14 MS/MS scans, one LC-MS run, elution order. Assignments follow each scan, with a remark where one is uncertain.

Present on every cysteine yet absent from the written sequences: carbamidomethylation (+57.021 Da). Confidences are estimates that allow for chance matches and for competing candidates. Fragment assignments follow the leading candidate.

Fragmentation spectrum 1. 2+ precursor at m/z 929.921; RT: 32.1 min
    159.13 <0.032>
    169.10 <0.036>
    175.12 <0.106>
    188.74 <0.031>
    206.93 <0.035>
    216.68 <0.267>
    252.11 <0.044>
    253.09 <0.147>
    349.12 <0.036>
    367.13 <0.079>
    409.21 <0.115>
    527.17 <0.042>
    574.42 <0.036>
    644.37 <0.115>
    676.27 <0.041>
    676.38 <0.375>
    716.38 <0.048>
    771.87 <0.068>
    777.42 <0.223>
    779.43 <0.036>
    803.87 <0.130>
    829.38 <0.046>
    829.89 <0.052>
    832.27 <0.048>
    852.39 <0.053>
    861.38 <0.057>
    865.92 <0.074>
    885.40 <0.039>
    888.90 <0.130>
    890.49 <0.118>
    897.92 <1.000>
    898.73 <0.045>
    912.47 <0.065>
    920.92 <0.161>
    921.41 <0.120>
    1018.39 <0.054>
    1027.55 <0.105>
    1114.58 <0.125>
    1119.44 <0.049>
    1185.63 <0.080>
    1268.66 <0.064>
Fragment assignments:
y1	175.12
y3	409.21
y6	676.38
y7	777.42
y8	890.49
y9	1027.55
y10	1114.58
y11	1185.63
y14^2	803.87
y15^2	861.38
b2	253.09
b3	367.13
b4	527.17
b7	832.27
b12^2	676.27
y12-64	1268.66
y14-64^2	771.87
y15-64^2	829.38
y15-18^2	852.39
b3-18	349.12
precursor-18^2	920.92
precursor-17^2	921.41
internal-PA	169.10
y15-64^2 isotope	829.89
Candidates:
#1 HN[Deamidated]NCM[Oxidation]ASHLTPAVYAR (95%)
Modifications: deamidation on N2 and oxidation on M5; Formula: C77H119N25O25S2; Cleavages seen: 13 of 15; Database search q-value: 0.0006; From protein: Creatine kinase U-type, mitochondrial (Ckmt1, P30275); Neutral mass: 1857.827 Da

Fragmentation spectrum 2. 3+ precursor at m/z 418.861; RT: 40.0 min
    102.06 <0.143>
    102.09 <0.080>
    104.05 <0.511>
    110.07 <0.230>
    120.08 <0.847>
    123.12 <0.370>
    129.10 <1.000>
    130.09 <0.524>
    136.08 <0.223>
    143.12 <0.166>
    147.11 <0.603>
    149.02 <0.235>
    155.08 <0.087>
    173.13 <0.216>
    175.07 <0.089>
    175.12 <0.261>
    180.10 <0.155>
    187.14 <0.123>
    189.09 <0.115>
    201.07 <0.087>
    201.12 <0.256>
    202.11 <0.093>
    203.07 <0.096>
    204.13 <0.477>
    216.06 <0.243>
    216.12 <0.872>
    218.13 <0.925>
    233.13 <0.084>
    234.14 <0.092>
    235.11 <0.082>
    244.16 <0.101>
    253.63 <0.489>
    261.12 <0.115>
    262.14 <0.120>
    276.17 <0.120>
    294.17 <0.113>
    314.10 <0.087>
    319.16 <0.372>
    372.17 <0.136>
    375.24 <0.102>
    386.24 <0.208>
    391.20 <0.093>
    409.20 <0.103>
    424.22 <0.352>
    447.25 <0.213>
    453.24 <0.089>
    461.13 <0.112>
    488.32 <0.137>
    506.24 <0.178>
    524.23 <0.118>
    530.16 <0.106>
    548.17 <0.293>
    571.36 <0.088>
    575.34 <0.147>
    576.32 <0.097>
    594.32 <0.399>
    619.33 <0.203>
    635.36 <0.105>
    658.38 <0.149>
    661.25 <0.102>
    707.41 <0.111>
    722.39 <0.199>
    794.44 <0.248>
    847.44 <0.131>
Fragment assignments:
y1	147.11
y2	204.13
y3	319.16
y4	447.25
y5	594.32
y6	707.41
y7	794.44
y8^2	453.24
b4	461.13
b5	548.17
b6	661.25
y1-18	129.10
y1-17	130.09
y5-18	576.32
b5-18	530.16
internal-DSE[Dehydrated]	314.10
internal-FKD	391.20
Imm-M	104.05
Imm-F	120.08
Candidates:
#1 M[Oxidation]DSE[Dehydrated]SLFKDGK (60%)
#2 M[Oxidation]D[Dehydrated]SESLFKDGK (15%)
#3 M[Oxidation]DS[Dehydrated]ESLFKDGK (10%)
Positional isomers that this scan does not fully resolve.
From protein: Mannose-1-phosphate guanylyltransferase regulatory subunit alpha (Gmppa, Q922H4); Neutral mass: 1253.561 Da

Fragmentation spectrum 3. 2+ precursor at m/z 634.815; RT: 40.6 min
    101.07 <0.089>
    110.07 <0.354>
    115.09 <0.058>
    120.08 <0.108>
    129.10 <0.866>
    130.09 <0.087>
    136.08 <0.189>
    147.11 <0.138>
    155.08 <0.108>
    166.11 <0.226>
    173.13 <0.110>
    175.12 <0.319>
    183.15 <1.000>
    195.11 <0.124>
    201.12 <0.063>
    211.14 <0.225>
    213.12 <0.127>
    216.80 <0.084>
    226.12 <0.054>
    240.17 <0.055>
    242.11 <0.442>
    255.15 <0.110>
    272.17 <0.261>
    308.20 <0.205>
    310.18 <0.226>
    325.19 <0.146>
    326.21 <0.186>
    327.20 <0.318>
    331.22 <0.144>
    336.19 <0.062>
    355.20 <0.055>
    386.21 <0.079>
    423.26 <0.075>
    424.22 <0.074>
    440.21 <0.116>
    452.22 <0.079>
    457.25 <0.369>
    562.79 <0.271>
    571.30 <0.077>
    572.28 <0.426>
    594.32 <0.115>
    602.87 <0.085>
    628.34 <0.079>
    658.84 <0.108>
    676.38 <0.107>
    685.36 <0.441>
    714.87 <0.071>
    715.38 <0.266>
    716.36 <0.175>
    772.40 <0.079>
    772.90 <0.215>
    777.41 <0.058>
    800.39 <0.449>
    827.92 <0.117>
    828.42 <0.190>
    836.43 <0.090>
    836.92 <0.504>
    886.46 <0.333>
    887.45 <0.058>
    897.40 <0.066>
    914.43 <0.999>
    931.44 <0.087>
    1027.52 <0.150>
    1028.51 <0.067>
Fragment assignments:
y1	175.12
y2	272.17
y3	386.21
y4	457.25
y5	572.28
y6	685.36
y7	800.39
y8	914.43
y9	1027.52
y10^2	562.79
b3	242.11
b4	355.20
y2-17	255.15
y8-17	897.40
b5-17	452.22
a4	327.20
internal-PIN	325.19
internal-PIND	440.21
Candidates:
#1 SGPINDIDANPR (99%)
Modifications: none; Formula: C52H85N17O20; Cleavages seen: 10 of 11; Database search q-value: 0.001; From protein: Caspase-7 (Casp7, P97864); Neutral mass: 1267.615 Da

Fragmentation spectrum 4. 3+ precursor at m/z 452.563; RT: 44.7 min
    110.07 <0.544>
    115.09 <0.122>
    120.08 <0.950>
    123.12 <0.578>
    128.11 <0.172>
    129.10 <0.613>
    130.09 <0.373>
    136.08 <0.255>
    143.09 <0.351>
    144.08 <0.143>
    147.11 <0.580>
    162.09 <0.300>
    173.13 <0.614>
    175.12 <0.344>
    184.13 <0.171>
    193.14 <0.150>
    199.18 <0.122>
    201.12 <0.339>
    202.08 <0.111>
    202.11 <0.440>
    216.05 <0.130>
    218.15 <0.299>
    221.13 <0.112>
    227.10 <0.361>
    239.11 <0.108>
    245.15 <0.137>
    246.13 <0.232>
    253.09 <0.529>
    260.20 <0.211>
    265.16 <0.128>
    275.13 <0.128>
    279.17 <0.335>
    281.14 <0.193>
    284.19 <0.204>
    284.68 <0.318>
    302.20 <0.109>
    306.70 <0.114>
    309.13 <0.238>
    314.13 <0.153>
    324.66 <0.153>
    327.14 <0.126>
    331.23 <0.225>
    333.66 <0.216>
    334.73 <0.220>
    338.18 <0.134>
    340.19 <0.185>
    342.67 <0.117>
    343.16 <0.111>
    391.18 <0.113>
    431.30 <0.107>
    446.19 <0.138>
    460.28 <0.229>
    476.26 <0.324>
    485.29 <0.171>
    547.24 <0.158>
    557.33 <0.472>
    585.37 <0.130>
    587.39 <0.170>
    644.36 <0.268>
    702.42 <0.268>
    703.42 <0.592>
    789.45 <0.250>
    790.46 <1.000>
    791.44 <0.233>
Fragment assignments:
y1	147.11
y2	218.15
y3	331.23
y5	557.33
y5^2	279.17
y6	644.36
b2	327.14
y1-18	129.10
y1-17	130.09
y2-17	201.12
b2-18	309.13
b3-18	446.19
b4-18	547.24
b6-18^2	391.18
a1	162.09
internal-SPE	314.13
internal-PEI	340.19
Imm-H	110.07
Imm-F	120.08
Candidates:
#1 [Acetyl]-FHHTFSPEIAK (65%)
Neutral mass: 1354.667 Da

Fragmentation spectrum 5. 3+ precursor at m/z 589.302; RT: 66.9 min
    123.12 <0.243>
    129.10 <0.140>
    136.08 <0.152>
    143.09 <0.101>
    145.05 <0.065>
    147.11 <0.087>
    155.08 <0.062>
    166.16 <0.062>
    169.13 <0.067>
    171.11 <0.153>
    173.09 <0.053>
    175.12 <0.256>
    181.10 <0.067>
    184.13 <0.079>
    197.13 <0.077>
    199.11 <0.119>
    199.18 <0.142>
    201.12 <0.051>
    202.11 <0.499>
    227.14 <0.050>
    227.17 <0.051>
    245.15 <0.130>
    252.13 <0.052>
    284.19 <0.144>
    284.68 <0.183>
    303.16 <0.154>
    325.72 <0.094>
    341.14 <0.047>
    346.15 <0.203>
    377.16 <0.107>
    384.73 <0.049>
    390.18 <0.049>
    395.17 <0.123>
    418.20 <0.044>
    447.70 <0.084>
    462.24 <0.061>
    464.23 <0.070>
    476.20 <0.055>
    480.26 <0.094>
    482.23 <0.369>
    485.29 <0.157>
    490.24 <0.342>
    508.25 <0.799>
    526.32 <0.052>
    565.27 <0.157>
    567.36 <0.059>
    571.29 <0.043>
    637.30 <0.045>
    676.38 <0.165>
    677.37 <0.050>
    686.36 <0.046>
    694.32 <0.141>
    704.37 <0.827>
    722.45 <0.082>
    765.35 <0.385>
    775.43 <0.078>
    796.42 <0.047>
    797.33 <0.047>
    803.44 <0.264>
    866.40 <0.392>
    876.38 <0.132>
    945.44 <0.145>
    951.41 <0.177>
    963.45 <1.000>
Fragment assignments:
y1	175.12
y3	418.20
y4	565.27
y5	694.32
y6	765.35
y7	866.40
y8	963.45
y8^2	482.23
y12^2	686.36
b4	395.17
b5	508.25
b6^2	303.16
b7	704.37
b8	803.44
y8-18	945.44
y12-18^2	677.37
b4-18	377.16
b5-18	490.24
a5	480.26
a7	676.38
internal-TA-18	155.08
internal-PV-28	169.13
internal-PT-28	171.11
internal-TA	173.09
internal-PT-18	181.10
internal-PV	197.13
internal-PT	199.11
Candidates:
#1 [Acetyl]-HGGTIPVVPTAEFQDR (85%)
Modifications: acetylation on the N-terminus; Formula: C78H120N22O25; Cleavages seen: 11 of 15; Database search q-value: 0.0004; From protein: Glutamate dehydrogenase 1, mitochondrial (Glud1, P26443); Neutral mass: 1764.884 Da

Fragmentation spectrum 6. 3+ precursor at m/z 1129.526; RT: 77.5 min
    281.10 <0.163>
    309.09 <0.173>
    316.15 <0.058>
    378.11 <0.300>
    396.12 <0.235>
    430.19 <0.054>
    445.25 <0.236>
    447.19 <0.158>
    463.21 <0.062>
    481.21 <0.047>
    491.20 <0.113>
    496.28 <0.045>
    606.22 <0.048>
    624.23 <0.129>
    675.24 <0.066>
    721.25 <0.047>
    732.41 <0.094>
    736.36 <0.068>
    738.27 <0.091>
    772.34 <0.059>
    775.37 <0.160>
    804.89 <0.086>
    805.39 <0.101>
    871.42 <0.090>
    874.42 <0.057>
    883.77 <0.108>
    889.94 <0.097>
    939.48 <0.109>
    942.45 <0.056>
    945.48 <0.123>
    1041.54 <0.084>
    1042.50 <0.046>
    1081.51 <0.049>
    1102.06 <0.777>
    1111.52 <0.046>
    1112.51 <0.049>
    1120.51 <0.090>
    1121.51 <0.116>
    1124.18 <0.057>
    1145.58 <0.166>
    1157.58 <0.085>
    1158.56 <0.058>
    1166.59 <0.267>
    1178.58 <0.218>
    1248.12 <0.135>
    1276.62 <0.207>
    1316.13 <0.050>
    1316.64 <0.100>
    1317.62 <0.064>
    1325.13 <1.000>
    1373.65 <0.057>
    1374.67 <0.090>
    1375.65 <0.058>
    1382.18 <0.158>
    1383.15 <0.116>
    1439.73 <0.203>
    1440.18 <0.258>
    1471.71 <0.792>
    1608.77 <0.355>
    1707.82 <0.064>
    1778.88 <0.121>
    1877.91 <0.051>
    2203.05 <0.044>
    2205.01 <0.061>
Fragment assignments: nothing assigned
Candidates: unknown
Neutral mass: 3385.556 Da

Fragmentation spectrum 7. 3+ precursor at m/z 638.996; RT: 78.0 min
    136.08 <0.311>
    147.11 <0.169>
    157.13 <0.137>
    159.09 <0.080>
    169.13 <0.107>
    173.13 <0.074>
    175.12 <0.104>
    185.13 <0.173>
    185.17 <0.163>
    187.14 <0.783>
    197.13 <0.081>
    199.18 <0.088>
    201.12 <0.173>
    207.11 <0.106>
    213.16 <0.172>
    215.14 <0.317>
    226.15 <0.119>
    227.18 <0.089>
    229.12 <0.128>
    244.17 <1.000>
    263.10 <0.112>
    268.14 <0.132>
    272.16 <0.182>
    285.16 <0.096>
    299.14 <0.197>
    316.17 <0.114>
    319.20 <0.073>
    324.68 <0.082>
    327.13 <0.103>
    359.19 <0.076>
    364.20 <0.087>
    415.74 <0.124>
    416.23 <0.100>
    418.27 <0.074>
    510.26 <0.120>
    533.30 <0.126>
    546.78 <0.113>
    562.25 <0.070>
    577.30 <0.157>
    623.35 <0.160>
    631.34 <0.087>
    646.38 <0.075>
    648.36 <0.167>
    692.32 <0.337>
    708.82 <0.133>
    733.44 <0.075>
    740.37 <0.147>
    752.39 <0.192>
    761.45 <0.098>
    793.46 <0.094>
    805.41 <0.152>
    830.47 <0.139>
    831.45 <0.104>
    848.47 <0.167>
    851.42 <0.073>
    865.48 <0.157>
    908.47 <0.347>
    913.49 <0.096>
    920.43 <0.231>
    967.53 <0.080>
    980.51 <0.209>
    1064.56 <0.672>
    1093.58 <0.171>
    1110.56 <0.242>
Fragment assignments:
y1	147.11
y2	244.17
y3	359.19
y5	577.30
y6	692.32
y7	805.41
y8	920.43
b2	285.16
b5	648.36
b5^2	324.68
b6	761.45
b7	848.47
b9	1110.56
y2-18	226.15
b2-17	268.14
b5-17^2	316.17
b7-18	830.47
b7-17	831.45
b7-18^2	415.74
b9-18^2	546.78
a6	733.44
internal-PIH[Oxidation]	364.20
Candidates:
#1 QRPIH[Oxidation]LSFDIDAFDPK (65%)
#2 QRP[Oxidation]IHLSFDIDAFDPK (10%)
Positional isomers that this scan does not fully resolve.
Neutral mass: 1913.966 Da

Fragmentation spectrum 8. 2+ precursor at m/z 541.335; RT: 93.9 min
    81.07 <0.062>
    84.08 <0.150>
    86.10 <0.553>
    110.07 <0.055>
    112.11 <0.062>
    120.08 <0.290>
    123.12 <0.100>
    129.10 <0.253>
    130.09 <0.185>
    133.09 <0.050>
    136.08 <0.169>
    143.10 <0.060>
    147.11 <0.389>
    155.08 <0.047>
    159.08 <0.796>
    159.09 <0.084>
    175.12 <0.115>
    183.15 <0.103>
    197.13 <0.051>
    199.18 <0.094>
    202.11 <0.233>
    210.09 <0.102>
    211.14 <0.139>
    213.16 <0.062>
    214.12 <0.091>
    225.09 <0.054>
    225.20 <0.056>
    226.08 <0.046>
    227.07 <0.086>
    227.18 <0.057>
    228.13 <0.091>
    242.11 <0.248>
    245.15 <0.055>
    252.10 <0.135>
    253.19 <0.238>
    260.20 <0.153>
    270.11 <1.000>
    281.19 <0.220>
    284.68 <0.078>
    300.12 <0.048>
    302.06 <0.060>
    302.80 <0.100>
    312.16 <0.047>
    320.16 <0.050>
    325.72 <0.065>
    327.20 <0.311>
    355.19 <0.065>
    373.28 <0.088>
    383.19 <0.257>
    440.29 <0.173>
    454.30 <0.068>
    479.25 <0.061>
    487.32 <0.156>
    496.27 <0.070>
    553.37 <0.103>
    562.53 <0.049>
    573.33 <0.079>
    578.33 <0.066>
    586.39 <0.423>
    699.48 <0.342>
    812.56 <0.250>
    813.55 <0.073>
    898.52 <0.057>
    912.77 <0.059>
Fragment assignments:
y1	147.11
y2	260.20
y3	373.28
y4	487.32
y5	586.39
y6	699.48
y7	812.56
b2	270.11
b3	383.19
b4	496.27
y1-18	129.10
y1-17	130.09
b2-18	252.10
b4-17	479.25
a2	242.11
a3	355.19
internal-LI-28	199.18
internal-IV	213.16
internal-VN	214.12
internal-LI	227.18
internal-NL	228.13
internal-IVN	327.20
internal-LIVN	440.29
internal-QLIV	454.30
Imm-K-17	84.08
Imm-L/I	86.10
Candidates:
#1 [Delta:H(2)C(2)]-DQLIVNLLK (85%)
Modifications: an acetaldehyde adduct on the N-terminus; Cleavages seen: 7 of 8; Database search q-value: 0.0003; From protein: L-lactate dehydrogenase A chain (Ldha, P06151); Neutral mass: 1080.655 Da

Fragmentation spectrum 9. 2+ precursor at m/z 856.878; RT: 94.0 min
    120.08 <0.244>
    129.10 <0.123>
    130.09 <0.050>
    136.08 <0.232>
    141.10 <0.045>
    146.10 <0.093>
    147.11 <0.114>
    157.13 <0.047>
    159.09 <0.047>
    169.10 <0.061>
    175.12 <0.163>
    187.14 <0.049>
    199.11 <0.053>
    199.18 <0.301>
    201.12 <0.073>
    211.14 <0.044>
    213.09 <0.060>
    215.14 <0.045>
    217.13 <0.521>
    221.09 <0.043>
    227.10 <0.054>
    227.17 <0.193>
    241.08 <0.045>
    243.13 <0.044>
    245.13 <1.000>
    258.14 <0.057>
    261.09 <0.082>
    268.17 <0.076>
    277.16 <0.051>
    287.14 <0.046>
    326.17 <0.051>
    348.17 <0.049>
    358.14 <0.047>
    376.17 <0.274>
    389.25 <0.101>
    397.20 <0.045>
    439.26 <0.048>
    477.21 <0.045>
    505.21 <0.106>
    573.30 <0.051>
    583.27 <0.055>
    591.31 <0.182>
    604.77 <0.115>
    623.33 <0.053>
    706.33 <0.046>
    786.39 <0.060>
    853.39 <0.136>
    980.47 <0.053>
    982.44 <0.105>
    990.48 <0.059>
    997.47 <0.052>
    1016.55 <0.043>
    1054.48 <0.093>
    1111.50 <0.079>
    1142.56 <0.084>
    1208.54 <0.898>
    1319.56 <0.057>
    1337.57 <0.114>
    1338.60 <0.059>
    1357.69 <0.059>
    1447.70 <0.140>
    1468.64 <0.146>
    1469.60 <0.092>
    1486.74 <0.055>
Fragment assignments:
y1	175.12
y3	389.25
y5	591.31
y6	706.33
y7	853.39
y8	982.44
y9	1111.50
y10	1208.54
y10^2	604.77
y11	1337.57
y12	1468.64
b2	245.13
b3	376.17
b4	505.21
y5-18	573.30
y11-18	1319.56
a1	146.10
a2	217.13
a3	348.17
a4	477.21
internal-TL-28	187.14
internal-EP-28	199.11
internal-TL	215.14
internal-EP	227.10
internal-ME	261.09
internal-MEP	358.14
Imm-F	120.08
Candidates:
#1 [Delta:H(2)C(2)]-FAMEPEEFDSDTLR (85%)
Modifications: an acetaldehyde adduct on the N-terminus; Cleavages seen: 10 of 13; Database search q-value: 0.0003; From protein: Protein disulfide-isomerase A4 (Pdia4, P08003); Neutral mass: 1711.741 Da

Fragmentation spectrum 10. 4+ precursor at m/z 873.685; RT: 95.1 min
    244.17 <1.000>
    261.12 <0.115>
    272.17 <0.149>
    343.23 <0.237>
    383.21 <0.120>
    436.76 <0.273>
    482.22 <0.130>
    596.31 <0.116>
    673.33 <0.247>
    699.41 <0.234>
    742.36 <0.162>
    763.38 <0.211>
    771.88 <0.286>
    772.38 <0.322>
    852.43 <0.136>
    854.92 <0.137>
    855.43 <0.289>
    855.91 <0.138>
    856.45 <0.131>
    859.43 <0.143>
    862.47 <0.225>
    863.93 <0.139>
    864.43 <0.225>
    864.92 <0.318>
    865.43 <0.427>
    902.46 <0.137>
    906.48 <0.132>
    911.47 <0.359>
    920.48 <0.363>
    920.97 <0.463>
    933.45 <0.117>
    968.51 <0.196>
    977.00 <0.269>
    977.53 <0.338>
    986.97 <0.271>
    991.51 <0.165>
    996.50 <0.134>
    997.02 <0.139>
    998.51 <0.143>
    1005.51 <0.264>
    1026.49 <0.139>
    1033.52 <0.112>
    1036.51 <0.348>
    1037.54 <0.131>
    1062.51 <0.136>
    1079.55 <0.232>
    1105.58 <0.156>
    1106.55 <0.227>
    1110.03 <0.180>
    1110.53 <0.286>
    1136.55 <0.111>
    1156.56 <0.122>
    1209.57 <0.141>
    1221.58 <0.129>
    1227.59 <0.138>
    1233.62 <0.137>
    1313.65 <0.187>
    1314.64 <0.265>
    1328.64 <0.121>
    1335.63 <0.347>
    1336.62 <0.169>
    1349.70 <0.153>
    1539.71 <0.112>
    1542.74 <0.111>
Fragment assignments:
y2	244.17
y3	343.23
y6	699.41
y7	862.47
y8	991.51
y9	1106.55
y10	1221.58
y11	1335.63
y13	1539.71
b10	1062.51
b11	1209.57
b14	1542.74
b14^2	771.88
b16^2	863.93
b17^2	920.48
b18^2	977.00
b19^2	1005.51
b7-17	772.38
b8-17	859.43
b12-18	1328.64
b14-17^2	763.38
b16-18^2	854.92
b16-17^2	855.43
b17-18^2	911.47
b18-17^2	968.51
b19-18^2	996.50
b19-17^2	997.02
b16^2 isotope	864.43
b16^2 2nd isotope	864.92
b16^2 3rd isotope	865.43
b17^2 isotope	920.97
Candidates:
#1 HPQELLASADFHPVPSIIGFNN[Deamidated]DEYGWIVPK (55%)
#2 HPQELLASADFHPVPSIIGFN[Deamidated]NDEYGWIVPK (40%)
Positional isomers that this scan does not fully resolve.
From protein: Carboxylic ester hydrolase (Ces2g, E9PV38); Neutral mass: 3490.711 Da

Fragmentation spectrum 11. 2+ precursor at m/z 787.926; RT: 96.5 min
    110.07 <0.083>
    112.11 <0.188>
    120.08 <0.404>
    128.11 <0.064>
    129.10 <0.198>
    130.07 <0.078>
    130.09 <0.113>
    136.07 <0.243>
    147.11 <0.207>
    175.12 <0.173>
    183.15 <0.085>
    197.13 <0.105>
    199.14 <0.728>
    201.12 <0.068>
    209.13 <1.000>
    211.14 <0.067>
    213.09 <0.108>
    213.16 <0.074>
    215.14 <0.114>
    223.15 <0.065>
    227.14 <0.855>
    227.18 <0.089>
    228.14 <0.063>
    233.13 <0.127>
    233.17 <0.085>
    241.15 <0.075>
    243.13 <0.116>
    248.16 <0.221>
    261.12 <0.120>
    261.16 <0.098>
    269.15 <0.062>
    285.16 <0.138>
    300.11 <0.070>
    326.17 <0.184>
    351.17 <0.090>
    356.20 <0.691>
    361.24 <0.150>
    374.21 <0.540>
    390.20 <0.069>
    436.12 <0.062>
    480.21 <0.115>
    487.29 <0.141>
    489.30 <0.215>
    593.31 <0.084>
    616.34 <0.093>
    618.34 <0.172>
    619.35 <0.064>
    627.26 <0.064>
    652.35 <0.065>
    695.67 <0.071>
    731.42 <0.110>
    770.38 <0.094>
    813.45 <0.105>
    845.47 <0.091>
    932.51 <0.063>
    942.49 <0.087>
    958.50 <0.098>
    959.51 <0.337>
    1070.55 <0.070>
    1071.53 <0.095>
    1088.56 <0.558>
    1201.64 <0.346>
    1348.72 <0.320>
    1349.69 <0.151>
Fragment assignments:
y1	147.11
y2	248.16
y3	361.24
y4	489.30
y5	618.34
y6	731.42
y7	845.47
y8	959.51
y9	1088.56
y10	1201.64
y11	1348.72
b2	227.14
b3	374.21
b4	487.29
b5	616.34
y1-18	129.10
y1-17	130.09
y8-17	942.49
y9-18	1070.55
y9-17	1071.53
b2-18	209.13
b3-18	356.20
a1	112.11
a2	199.14
internal-LT-18	197.13
internal-LT	215.14
internal-FL-28	233.17
internal-LE	243.13
internal-FL	261.16
internal-FLE	390.20
Imm-F	120.08
Candidates:
#1 [Delta:H(2)C(2)]-ISFLENNLEQLTK (90%)
Modifications: an acetaldehyde adduct on the N-terminus; Cleavages seen: 11 of 12; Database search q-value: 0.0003; Neutral mass: 1573.837 Da

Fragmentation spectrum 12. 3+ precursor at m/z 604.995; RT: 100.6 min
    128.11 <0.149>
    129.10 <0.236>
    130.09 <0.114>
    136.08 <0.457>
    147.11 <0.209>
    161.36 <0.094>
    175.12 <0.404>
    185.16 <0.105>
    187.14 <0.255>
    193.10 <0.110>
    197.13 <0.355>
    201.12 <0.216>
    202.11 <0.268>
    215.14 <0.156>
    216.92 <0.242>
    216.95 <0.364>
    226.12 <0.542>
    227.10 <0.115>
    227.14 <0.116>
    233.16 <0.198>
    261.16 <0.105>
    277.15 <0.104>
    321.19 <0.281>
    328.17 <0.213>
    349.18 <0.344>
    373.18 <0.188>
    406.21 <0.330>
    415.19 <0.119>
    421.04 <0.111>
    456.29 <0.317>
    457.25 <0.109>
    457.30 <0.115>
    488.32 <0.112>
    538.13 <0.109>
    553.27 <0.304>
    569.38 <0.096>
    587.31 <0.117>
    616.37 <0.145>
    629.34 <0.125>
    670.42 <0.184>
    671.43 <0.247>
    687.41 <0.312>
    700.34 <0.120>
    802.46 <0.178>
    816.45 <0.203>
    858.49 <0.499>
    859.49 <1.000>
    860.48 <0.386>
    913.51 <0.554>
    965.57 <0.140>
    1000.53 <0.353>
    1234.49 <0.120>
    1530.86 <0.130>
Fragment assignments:
y1	175.12
y4	488.32
y5	616.37
y6	687.41
y7	816.45
y8	913.51
y8^2	457.25
y9	1000.53
b2	197.13
b3	328.17
b5	553.27
b6	700.34
internal-PQF	373.18
Candidates:
#1 [Delta:H(2)C(2)]-LGMPQFLSPEAQSLLR (85%)
Modifications: an acetaldehyde adduct on the N-terminus; Cleavages seen: 11 of 15; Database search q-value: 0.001; From protein: Ribosomal protein S6 kinase alpha-3 (Rps6ka3, P18654); Neutral mass: 1811.963 Da

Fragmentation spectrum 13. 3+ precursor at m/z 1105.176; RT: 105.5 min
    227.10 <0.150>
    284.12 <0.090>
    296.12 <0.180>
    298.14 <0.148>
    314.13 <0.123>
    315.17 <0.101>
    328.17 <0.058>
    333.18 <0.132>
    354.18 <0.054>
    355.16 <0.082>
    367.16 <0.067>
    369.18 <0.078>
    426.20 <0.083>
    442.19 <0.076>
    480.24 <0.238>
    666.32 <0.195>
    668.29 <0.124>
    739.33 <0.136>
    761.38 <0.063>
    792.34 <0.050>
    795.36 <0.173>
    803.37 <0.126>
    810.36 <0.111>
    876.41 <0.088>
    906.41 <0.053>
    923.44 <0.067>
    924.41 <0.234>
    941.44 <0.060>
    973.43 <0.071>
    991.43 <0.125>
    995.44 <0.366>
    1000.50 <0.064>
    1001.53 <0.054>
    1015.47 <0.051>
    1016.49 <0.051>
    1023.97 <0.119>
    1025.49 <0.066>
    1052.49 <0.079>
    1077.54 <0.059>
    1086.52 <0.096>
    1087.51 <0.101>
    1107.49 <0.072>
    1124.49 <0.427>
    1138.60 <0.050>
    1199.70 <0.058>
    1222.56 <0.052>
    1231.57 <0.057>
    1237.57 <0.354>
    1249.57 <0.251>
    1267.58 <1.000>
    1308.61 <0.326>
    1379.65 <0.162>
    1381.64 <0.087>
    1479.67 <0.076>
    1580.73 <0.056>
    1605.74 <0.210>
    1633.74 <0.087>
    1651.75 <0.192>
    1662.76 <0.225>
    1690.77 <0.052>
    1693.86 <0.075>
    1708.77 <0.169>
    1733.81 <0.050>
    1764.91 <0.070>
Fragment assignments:
y3	333.18
y4	480.24
y5	666.32
y6	795.36
y7	924.41
y8	995.44
y9	1124.49
y10	1237.57
y11	1308.61
y12	1379.65
y14	1605.74
y14^2	803.37
y15	1662.76
y16	1733.81
y19^2	1023.97
b6	761.38
b7	876.41
b8	991.43
b10	1267.58
b12	1479.67
b14	1651.75
b15	1708.77
y3-18	315.17
b3-18	355.16
b8-18	973.43
b10-18	1249.57
b14-18	1633.74
b15-18	1690.77
internal-PE	227.10
internal-GPE	284.12
internal-PDT-18	296.12
internal-PEA	298.14
internal-PDT	314.13
internal-PEAA	369.18
internal-PDTAG	442.19
Candidates:
#1 [Acetyl]-KSDLFQDDLYPDTAGPEAALEAEEWFEGK (70%)
Neutral mass: 3312.506 Da

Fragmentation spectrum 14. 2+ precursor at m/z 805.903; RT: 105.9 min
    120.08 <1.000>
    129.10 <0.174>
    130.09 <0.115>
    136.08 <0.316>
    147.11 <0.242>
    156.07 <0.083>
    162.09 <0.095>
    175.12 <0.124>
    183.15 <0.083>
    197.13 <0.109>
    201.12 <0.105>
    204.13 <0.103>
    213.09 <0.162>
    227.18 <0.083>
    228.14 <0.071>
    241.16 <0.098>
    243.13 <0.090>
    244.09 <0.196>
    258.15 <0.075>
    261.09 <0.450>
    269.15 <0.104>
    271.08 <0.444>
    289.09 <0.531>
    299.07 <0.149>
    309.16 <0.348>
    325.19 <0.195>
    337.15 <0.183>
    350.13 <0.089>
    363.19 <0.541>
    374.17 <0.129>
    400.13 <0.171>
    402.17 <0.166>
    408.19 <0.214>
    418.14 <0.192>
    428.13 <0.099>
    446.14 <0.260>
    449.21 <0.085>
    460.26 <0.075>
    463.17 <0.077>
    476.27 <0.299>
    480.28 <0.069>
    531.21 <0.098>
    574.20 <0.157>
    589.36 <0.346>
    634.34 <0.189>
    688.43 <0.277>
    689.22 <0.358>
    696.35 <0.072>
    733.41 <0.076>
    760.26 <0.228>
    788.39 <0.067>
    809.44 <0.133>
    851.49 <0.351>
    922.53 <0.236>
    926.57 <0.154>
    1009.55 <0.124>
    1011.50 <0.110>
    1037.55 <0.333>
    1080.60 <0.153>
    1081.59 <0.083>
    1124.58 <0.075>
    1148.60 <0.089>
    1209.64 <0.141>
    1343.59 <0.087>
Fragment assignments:
y1	147.11
y2	204.13
y4	480.28
y6	696.35
y7	809.44
y8	922.53
y9	1009.55
y10	1080.60
y11	1209.64
b2	289.09
b3	402.17
b4	531.21
y1-18	129.10
y1-17	130.09
b2-18	271.08
a2	261.09
a3	374.17
Imm-Y	136.08
Candidates:
#1 [Acetyl]-DMLEASILDTYLGK (75%)
Neutral mass: 1609.791 Da

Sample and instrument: Taxonomy: Mus musculus. Conditions of this sample: strain: C57BL/6; material: jejunum enterocytes. The proteins underwent trypsin digestion. Fragmentation technique: HCD.